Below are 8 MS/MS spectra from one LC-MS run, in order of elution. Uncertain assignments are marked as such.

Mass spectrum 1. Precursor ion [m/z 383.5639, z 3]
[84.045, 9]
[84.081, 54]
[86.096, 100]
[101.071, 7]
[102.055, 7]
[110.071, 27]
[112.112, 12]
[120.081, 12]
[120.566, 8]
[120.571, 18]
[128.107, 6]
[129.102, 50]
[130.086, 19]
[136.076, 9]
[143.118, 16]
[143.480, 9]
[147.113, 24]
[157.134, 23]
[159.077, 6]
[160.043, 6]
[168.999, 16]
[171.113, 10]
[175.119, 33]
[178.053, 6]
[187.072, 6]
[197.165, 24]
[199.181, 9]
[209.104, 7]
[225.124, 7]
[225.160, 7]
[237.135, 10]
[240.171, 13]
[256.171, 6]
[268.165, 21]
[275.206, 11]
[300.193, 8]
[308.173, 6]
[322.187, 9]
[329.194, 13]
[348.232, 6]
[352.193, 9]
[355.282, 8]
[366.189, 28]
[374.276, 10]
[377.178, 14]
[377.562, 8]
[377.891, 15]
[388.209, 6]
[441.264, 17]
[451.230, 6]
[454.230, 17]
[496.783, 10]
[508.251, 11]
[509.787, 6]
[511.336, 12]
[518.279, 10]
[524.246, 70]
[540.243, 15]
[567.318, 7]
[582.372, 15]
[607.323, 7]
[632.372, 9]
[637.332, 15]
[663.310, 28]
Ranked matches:
1. (+26.02)-LQGEIAHVKK	very likely
PTMs: an acetaldehyde adduct on the N-terminus; Share of listed intensity explained: 50%; Precursor neutral mass: 1147.670 Da
Interpreted peaks:
147.11,y1
275.21,y2
374.28,y3
511.34,y4
256.17,y4²⁺
582.37,y5
348.23,y6²⁺
441.26,y8²⁺
268.17,b2
454.23,b4
567.32,b5
388.21,b7²⁺
129.10,y1-H2O
130.09,y1-NH3
496.78,y9-NH3²⁺
112.11,a1
240.17,a2
377.56,parent-H2O³⁺
377.89,parent-NH3³⁺
308.17,int. AHV
322.19,int. IAH
451.23,int. EIAH
84.05,immonium E-H2O
84.08,immonium K-NH3
86.10,immonium L/I
101.07,immonium Q
102.06,immonium E
110.07,immonium H

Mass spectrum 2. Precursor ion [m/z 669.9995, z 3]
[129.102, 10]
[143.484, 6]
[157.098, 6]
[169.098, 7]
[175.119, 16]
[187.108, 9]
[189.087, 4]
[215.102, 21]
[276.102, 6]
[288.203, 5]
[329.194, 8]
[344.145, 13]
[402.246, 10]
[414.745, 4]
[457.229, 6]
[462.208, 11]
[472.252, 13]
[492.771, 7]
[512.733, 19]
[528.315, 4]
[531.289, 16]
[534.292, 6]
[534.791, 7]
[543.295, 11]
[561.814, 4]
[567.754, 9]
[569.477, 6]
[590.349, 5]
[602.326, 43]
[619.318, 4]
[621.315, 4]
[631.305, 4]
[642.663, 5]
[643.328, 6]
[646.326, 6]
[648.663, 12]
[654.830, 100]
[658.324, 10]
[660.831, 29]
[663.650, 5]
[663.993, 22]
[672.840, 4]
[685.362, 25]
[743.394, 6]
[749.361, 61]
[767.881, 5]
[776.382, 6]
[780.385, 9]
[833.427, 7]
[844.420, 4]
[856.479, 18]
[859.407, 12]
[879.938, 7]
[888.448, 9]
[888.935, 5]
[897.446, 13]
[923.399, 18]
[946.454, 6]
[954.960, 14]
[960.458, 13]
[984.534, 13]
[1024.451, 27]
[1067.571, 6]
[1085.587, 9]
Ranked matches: not identified
Precursor neutral mass: 2006.977 Da

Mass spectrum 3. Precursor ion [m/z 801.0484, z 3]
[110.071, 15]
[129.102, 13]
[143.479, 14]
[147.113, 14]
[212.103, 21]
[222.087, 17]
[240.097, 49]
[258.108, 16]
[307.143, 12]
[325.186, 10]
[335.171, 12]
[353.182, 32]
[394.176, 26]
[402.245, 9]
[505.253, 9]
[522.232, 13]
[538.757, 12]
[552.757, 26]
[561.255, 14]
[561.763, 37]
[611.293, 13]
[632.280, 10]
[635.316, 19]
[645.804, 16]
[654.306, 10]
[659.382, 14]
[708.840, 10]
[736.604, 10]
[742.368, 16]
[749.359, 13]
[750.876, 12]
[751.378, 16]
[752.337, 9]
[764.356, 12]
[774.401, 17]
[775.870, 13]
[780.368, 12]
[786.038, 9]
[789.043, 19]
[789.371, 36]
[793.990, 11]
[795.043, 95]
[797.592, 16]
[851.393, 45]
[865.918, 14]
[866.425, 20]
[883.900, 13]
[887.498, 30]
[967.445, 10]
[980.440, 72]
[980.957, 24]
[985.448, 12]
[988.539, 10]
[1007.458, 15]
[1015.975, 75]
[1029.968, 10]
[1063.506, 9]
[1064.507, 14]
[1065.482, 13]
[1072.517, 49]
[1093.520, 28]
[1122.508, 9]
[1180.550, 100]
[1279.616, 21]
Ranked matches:
1. GTIANDKGEHVWIESEIQSC(+57.02)K	likely
Precursor neutral mass: 2400.123 Da
Interpreted peaks:
147.11,y1
307.14,y2
394.18,y3
522.23,y4
635.32,y5
764.36,y6
851.39,y7
980.44,y8
1093.52,y9
1279.62,y10
1029.97,y17²⁺
1065.48,y18²⁺
775.87,b14²⁺
129.10,y1-H2O
538.76,y9-NH3²⁺
749.36,y12-H2O²⁺
325.19,b4-H2O
645.80,b12-H2O²⁺
795.04,parent-H2O³⁺
110.07,immonium H

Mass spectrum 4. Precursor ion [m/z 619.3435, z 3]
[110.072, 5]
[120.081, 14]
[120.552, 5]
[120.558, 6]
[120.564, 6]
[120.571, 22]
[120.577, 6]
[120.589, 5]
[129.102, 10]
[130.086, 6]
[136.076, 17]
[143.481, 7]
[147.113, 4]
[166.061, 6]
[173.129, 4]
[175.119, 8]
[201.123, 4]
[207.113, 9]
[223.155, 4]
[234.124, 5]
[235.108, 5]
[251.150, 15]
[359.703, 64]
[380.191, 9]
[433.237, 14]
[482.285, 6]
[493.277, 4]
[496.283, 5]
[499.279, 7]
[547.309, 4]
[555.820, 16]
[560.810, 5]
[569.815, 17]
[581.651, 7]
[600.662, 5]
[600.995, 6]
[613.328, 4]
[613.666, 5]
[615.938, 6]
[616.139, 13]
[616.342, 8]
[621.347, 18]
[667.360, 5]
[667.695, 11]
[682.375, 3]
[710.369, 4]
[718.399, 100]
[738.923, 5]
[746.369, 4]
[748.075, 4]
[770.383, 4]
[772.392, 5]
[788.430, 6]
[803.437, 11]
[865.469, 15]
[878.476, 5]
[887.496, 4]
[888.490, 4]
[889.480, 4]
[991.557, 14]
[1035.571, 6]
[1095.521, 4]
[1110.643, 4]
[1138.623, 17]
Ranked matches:
1. LHELKEAGLFPGFK(+57.02)GR	likely
Precursor neutral mass: 1855.009 Da
Interpreted peaks:
175.12,y1
621.35,y5
718.40,y6
359.70,y6²⁺
865.47,y7
433.24,y7²⁺
1035.57,y9
682.38,y12²⁺
738.92,y13²⁺
803.44,y14²⁺
581.65,y15³⁺
251.15,b2
380.19,b3
493.28,b4
878.48,b8
991.56,b9
496.28,b9²⁺
1138.62,b10
569.82,b10²⁺
560.81,b10-H2O²⁺
223.16,a2
613.67,parent-NH3³⁺
110.07,immonium H
120.08,immonium F

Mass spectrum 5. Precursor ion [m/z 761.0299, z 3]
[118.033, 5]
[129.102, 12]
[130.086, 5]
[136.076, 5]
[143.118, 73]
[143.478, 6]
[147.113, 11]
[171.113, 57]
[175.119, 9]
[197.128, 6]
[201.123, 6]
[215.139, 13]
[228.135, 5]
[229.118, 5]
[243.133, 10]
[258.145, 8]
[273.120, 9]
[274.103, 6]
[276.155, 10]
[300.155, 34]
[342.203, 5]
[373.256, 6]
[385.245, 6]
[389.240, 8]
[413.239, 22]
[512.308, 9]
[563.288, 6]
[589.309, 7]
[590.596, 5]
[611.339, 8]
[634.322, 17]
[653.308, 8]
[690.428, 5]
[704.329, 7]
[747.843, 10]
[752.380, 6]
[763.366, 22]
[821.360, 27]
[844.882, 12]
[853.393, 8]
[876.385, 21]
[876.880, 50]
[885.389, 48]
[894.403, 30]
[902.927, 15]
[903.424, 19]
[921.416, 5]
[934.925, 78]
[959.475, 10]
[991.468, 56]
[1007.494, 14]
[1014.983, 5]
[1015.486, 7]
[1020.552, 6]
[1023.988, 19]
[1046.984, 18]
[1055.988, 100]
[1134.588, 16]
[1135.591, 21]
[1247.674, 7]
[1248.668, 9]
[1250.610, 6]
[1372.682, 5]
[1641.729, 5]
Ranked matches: not identified
Precursor neutral mass: 2280.068 Da

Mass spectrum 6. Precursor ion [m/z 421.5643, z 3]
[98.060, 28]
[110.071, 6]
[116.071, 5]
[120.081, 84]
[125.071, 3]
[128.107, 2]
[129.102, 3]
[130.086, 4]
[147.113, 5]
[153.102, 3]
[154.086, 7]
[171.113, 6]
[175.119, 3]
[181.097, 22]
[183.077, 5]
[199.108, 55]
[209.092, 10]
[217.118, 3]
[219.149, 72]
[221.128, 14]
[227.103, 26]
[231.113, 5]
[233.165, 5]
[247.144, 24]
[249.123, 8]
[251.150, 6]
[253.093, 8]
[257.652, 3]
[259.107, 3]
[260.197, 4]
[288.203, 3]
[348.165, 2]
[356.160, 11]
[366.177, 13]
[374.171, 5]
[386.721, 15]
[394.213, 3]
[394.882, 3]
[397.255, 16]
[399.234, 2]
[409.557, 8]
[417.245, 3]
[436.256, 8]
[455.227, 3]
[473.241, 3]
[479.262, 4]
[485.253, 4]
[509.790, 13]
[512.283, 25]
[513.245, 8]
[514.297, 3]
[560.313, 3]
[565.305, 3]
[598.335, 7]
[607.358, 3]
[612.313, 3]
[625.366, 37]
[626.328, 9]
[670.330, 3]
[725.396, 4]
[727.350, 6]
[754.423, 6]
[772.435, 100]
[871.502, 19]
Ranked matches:
1. (+42.01)-TTFVFLDHLK	very likely
PTMs: acetylation on the N-terminus; Elemental formula: C61H91N13O16; Share of listed intensity explained: 71%; Precursor neutral mass: 1261.671 Da
Interpreted peaks:
147.11,y1
260.20,y2
397.26,y3
512.28,y4
625.37,y5
772.44,y6
386.72,y6²⁺
871.50,y7
436.26,y7²⁺
509.79,y8²⁺
560.31,y9²⁺
129.10,y1-H2O
130.09,y1-NH3
607.36,y5-H2O
754.42,y6-H2O
227.10,b2-H2O
374.17,b3-H2O
473.24,b4-H2O
116.07,a1
217.12,a2
219.15,int. FV-CO
221.13,int. TF-CO
231.11,int. TF-H2O
247.14,int. FV
249.12,int. TF
251.15,int. HL
253.09,int. DH
366.18,int. LDH
394.21,int. FVF
479.26,int. LDHL
513.25,int. FLDH
110.07,immonium H
120.08,immonium F

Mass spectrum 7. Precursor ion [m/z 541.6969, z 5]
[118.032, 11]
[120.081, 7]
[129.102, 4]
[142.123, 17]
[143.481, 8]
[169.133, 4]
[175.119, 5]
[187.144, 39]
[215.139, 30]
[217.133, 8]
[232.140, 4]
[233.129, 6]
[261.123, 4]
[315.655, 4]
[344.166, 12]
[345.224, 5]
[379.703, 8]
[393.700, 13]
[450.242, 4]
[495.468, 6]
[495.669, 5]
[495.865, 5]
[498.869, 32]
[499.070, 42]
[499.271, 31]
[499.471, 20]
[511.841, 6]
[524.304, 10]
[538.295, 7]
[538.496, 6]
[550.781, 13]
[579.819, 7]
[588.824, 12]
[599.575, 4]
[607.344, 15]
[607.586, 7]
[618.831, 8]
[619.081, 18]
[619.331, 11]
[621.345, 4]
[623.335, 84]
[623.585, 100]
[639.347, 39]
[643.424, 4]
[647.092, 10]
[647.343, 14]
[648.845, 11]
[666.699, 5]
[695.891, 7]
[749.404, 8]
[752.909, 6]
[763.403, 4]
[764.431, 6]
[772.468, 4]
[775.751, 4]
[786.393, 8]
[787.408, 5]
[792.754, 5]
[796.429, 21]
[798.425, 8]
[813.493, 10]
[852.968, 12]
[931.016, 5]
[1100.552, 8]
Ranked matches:
1. ITPFTFHGVISNITEM(+15.99)KEK(+57.02)IIGR	likely
Precursor neutral mass: 2703.448 Da
Interpreted peaks:
175.12,y1
232.14,y2
345.22,y3
643.42,y5
772.47,y6
524.30,y8²⁺
588.82,y9²⁺
639.35,y10²⁺
695.89,y11²⁺
752.91,y12²⁺
796.43,y13²⁺
852.97,y14²⁺
931.02,y16²⁺
666.70,y17³⁺
749.40,y19³⁺
798.43,y20³⁺
498.87,y21⁵⁺
215.14,b2
787.41,b20³⁺
579.82,y9-H2O²⁺
607.34,y10-CH4SO²⁺
764.43,y13-CH4SO²⁺
648.85,b12-H2O²⁺
187.14,a2
538.30,parent-NH3⁵⁺
120.08,immonium F
499.07,y21⁵⁺ isotope
499.27,y21⁵⁺ 2nd isotope
499.47,y21⁵⁺ 3rd isotope
538.50,parent-NH3⁵⁺ isotope

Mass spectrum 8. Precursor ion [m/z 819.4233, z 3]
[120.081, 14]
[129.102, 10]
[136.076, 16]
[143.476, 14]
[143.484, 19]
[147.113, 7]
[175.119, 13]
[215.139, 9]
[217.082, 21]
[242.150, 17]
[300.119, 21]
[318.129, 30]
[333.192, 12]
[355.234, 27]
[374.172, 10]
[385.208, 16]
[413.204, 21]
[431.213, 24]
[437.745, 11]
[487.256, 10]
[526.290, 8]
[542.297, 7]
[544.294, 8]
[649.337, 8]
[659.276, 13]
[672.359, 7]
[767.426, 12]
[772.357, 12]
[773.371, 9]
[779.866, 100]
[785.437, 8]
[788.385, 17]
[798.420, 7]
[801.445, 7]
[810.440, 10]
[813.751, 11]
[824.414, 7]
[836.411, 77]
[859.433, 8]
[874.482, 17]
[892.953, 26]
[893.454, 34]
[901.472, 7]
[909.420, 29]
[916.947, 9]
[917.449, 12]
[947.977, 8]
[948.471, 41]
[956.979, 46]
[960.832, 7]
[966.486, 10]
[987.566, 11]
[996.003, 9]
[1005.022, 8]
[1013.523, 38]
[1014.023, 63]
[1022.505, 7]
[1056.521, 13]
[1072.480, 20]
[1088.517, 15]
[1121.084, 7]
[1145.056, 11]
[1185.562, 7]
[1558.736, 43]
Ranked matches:
1. TDTIIQLLPEFLYHLSNGN(-17.03)ER	toss-up
2. TDTIIQLLPEFLYHLSN(-17.03)GNER	long shot
The peaks do not settle the modification site.
Precursor neutral mass: 2455.248 Da
Interpreted peaks (first sequence):
175.12,y1
659.28,y6
772.36,y7
909.42,y8
1072.48,y9
1185.56,y10
1558.74,y13
779.87,y13²⁺
836.41,y14²⁺
892.95,y15²⁺
956.98,y16²⁺
1013.52,y17²⁺
217.08,b2
318.13,b3
431.21,b4
544.29,b5
672.36,b6
785.44,b7
947.98,y16-H2O²⁺
948.47,y16-NH3²⁺
1005.02,y17-NH3²⁺
300.12,b3-H2O
413.20,b4-H2O
526.29,b5-H2O
767.43,b7-H2O
813.75,parent-NH3³⁺
215.14,int. TI
242.15,int. IQ
355.23,int. IIQ
374.17,int. PEF
487.26,int. LPEF
120.08,immonium F
136.08,immonium Y
893.45,y15²⁺ isotope
1014.02,y17²⁺ isotope

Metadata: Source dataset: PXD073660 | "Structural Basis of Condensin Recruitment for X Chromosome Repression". Organism of origin: Caenorhabditis elegans. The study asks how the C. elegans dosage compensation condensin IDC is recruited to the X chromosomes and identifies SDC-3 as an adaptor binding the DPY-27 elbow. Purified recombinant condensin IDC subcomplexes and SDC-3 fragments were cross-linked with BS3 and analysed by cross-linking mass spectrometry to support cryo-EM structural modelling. Experimental condition: treatment: BS3 cross-linking; dose: 0.5 mM BS3; extract: in-gel trypsin digest of cross-linked bands. enzyme=trypsin. Measurements were performed with Orbitrap Ascend as the instrument.